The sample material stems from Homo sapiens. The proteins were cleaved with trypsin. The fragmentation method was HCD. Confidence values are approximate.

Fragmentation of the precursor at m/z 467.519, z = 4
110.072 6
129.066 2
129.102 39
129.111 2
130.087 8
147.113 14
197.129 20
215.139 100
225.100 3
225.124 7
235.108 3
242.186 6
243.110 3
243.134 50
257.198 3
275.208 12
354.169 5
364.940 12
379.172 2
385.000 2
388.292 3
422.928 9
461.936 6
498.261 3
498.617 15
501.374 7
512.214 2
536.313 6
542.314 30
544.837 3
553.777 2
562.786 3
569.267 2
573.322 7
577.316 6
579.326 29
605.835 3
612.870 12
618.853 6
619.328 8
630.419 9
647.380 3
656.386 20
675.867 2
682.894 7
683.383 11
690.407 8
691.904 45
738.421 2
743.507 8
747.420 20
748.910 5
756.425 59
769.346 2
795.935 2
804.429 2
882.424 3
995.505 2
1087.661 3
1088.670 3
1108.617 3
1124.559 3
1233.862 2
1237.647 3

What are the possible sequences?
1. LEIEASHSEKLELLKK: very strong, 99%

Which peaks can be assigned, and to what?
- 215.139: a2
- 756.425: y13 2+
- 243.134: b2
- 691.904: y12 2+
- 129.102: y1-H2O
- 542.314: y14 3+
- 747.420: y13-H2O 2+
- 656.386: y11 2+
- 147.113: y1
- 275.208: y2
- 612.870: y10 2+
- 630.419: y5
- 619.328: b11 2+
- 130.087: y1-NH3
- 743.507: y6
- 501.374: y4
- 682.894: y12-H2O 2+
- 225.124: b2-H2O
- 242.186: internal KL
- 110.072: imm. H
- 1237.647: b11
- 225.100: internal SH
- 562.786: b10 2+
- 647.380: y11-H2O 2+
- 257.198: y2-H2O
- 1124.559: b10
- 388.292: y3
- 553.777: b10-H2O 2+

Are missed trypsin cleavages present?
2 missed, following K10 and K15.

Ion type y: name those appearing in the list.
y1, y2, y3, y4, y5, y6, y10, y11, y12, y13 and y14.